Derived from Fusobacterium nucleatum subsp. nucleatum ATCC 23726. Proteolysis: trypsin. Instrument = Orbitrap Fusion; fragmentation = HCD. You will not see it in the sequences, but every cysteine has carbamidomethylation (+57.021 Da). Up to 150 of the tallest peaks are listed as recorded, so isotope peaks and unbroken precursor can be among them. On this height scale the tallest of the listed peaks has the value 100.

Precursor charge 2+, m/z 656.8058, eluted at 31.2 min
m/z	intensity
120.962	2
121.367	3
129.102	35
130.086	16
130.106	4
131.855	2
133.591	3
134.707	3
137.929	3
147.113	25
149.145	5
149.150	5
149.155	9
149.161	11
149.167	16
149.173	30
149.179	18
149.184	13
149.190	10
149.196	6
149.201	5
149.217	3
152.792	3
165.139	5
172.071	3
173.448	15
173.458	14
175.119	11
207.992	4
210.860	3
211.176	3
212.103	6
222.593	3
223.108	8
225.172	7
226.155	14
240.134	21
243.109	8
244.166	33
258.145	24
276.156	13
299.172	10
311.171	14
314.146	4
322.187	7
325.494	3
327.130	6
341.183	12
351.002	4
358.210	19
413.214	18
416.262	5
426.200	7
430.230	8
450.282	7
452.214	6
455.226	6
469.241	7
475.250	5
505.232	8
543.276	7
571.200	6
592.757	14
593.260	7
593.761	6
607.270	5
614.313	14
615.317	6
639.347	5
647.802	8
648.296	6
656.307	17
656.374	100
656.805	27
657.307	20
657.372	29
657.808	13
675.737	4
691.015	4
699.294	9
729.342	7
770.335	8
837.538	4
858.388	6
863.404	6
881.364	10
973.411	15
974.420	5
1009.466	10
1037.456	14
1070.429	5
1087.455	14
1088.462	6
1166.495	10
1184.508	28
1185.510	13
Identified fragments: 147.113 y1 +K, 276.156 y2 +E, 543.276 y5 +N(-17.03)GI, 614.313 y6 +A, 729.342 y7 +D, 858.388 y8 +E, 973.411 y9 +D, 1087.455 y10 +N, 1184.508 y11 +P, 592.757 y11^2+, 226.155 b2 +KP, 455.226 b4 +ND, 699.294 b6 +ED, 770.335 b7 +A, 1037.456 b10 +N(-17.03)GI, 1166.495 b11 +E, 129.102 y1-H2O, 130.086 y1-NH3, 258.145 y2-H2O, 1070.429 y10-NH3, 322.187 b3-H2O, 1009.466 a10, 647.802 precursor-H2O^2+, 656.805 precursor^2+, 327.130 PND internal, 571.200 PNDED internal, 130.106 y1-H2O isotope, 593.260 y11^2+ isotope, 593.761 y11^2+ 2nd isotope, 615.317 y6 isotope, 657.307 precursor^2+ isotope, 657.808 precursor^2+ 2nd isotope, 974.420 y9 isotope, 1088.462 y10 isotope, 1185.510 y11 isotope
Proposed peptide: KPNDEDAN(-17.03)GIEK, medium, 70%; or anything else, very low, 30%
Neutral mass: 1311.597 Da